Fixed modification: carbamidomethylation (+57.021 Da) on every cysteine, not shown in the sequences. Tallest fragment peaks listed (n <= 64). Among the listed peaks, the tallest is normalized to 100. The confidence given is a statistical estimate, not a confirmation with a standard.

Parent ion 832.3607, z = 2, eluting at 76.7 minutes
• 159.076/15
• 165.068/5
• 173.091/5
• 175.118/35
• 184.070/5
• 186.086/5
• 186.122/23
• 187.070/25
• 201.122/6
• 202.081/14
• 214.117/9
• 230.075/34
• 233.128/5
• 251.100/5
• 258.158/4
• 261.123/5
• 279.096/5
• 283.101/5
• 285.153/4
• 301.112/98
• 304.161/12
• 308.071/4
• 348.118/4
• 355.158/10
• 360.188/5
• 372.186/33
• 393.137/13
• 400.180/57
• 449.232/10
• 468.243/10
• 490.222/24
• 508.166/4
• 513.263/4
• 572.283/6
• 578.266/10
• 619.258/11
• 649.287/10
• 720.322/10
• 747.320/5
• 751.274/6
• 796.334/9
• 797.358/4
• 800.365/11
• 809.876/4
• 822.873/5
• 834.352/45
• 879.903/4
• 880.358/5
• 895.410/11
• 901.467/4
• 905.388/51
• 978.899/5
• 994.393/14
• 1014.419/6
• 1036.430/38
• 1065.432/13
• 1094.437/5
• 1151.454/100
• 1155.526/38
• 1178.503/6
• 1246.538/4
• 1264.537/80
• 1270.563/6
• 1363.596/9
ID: DANVIDMASQEGEER - secure, 99%
Formula: C65H106N20O29S
Precursor error: -5.2 ppm
Matched intensity: 67%
Backbone bonds with an ion: 12 of 14
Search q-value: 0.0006
Precursor neutral mass: 1662.707 Da
Ion assignments: 159.076 a2 | 175.118 y1 | 186.086 int AN | 186.122 int NV-CO | 187.070 b2 | 214.117 int NV | 283.101 b3-H2O | 285.153 int ANV | 301.112 b3 | 304.161 y2 | 372.186 a4 | 400.180 b4 | 490.222 y4 | 513.263 b5 | 619.258 y5 | 747.320 y6 | 834.352 y7 | 905.388 y8 | 1036.430 y9 | 1151.454 y10 | 1246.538 y11-H2O | 1264.537 y11 | 1363.596 y12

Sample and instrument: Proteolytic enzyme: trypsin. The experiment used Q Exactive as its mass spectrometer.